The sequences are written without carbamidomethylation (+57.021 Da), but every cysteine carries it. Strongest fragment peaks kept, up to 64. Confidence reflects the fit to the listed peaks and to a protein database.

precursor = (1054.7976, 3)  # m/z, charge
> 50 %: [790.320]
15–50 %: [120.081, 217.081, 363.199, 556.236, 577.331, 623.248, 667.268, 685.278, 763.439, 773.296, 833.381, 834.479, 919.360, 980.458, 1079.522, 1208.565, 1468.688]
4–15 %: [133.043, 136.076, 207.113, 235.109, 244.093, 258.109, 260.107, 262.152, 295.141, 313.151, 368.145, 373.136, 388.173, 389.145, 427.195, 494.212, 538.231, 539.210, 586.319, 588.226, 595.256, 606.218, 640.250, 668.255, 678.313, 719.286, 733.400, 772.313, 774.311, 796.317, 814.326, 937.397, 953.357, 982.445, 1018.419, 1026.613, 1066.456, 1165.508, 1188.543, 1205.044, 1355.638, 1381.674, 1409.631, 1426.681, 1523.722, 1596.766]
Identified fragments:
m/z 790.320: y7
m/z 919.360: y8
m/z 1018.419: y9
m/z 1188.543: y11
m/z 235.109: b2
m/z 494.212: b4
m/z 623.248: b5
m/z 833.381: b7
m/z 980.458: b8
m/z 1079.522: b9
m/z 1208.565: b10
m/z 1355.638: b11
m/z 1426.681: b12
m/z 217.081: y2-H2O
m/z 588.226: y5-H2O
m/z 772.313: y7-H2O
m/z 773.296: y7-NH3
m/z 606.218: b5-NH3
m/z 1409.631: b12-NH3
m/z 207.113: a2
m/z 595.256: a5
m/z 244.093: NE internal
m/z 258.109: QE internal
m/z 260.107: MQ internal
m/z 295.141: PSQ-H2O internal
m/z 313.151: PSQ internal
m/z 373.136: NEE internal
m/z 389.145: MQE internal
m/z 427.195: PSQN internal
m/z 556.236: PSQNE internal
m/z 586.319: PLFVE internal
m/z 685.278: PSQNEE internal
m/z 120.081: immonium F
m/z 133.043: immonium C(cam)
m/z 136.076: immonium Y
Candidate sequences:
* AYMQEPLFVEFADCCLGIVEPSQNEES (prob. 99%)
Mods: only the fixed ones
Precursor mass error: +1.3 ppm
Source protein: Zinc finger HIT domain-containing protein 3 (ZNHIT3, Q15649)
Protein's organism: Homo sapiens
Precursor neutral mass: 3161.371 Da

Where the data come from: The sample was obtained from Homo sapiens. The study asks how the deubiquitinase JOSD2 promotes non-small cell lung cancer growth, and it identifies LKB1 as a substrate whose kinase activity JOSD2 suppresses. Sample conditions: material: cell lysate affinity pull-down. Digestion of the proteins employed trypsin. MS instrument: Q Exactive Plus | fragmentation: HCD.